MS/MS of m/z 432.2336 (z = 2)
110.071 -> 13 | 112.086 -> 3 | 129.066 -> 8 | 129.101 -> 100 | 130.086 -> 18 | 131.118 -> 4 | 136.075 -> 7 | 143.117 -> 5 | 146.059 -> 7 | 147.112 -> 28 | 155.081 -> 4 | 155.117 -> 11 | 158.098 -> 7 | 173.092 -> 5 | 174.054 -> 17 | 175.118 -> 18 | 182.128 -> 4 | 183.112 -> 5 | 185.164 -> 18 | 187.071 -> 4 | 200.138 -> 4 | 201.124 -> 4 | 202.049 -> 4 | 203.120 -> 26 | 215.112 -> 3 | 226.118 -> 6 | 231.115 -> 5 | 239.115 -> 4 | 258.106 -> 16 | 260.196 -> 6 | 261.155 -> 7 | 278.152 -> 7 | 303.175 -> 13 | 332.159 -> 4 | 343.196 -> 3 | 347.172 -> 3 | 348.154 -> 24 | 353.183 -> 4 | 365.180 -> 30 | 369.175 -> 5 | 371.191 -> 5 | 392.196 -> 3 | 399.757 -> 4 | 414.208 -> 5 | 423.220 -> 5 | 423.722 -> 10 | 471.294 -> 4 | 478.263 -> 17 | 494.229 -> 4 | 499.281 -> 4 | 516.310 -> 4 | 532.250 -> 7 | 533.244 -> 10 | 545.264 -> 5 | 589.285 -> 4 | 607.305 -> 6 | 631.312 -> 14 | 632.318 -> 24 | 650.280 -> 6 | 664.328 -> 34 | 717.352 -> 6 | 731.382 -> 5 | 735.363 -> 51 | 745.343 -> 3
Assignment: KAGEIW(diox)K (confidence 0.90)
Modifications: dioxidation on W6
Monoisotopic mass: 862.4549 Da
Precursor error: -2.6 ppm
Matched intensity: 53%
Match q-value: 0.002
Protein: FACT complex subunit SSRP1 (SSRP1, Q08945)
Protein positions: 580-586
Neutral mass: 862.453 Da
Residues the ladder does not order: none
Peak annotations: 129.101 y1-H2O | 735.363 y6 | 664.328 y5 | 365.180 y2 | 147.112 y1 | 348.154 y2-NH3 | 130.086 y1-NH3 | 478.263 y3 | 258.106 AGE internal | 423.722 prec-NH3++ | 607.305 y4 | 717.352 b6 | 183.112 b2-NH3 | 371.191 AGEI internal | 369.175 b4-NH3 | 182.128 b2-H2O | 499.281 b5 | 200.138 b2 | 347.172 y2-H2O

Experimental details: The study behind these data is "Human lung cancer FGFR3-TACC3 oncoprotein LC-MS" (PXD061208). Biological source: Homo sapiens. Proteolysis: trypsin. Fragmentation was carried out by HCD, with Orbitrap Exploris 480 as the instrument.